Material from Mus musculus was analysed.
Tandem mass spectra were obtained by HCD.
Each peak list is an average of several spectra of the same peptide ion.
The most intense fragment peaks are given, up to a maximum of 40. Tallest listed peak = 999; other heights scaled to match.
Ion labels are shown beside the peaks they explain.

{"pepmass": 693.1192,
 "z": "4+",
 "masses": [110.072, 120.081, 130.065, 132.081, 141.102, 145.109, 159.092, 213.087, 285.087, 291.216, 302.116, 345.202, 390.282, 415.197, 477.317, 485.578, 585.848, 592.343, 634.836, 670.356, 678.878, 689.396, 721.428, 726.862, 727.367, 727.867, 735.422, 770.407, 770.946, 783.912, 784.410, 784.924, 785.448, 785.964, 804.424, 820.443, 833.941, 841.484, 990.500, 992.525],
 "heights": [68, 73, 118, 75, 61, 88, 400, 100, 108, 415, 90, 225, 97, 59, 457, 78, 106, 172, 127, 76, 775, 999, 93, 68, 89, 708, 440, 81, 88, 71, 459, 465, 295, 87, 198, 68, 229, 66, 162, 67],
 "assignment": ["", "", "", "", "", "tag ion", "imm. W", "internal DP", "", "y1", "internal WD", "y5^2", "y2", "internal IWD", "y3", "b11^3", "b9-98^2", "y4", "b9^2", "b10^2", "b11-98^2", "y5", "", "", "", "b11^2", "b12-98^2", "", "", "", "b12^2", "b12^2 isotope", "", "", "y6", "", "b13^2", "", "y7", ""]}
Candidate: (+144.10)-K(+144.10)GRIS(+79.97)VGSDADLVIWDPDSVK(+144.10)
Certainty: tentative
Runners-up: (+144.10)-K(+144.10)GRISVGS(+79.97)DADLVIWDPDSVK(+144.10), tentative
Protein's organism: Mus musculus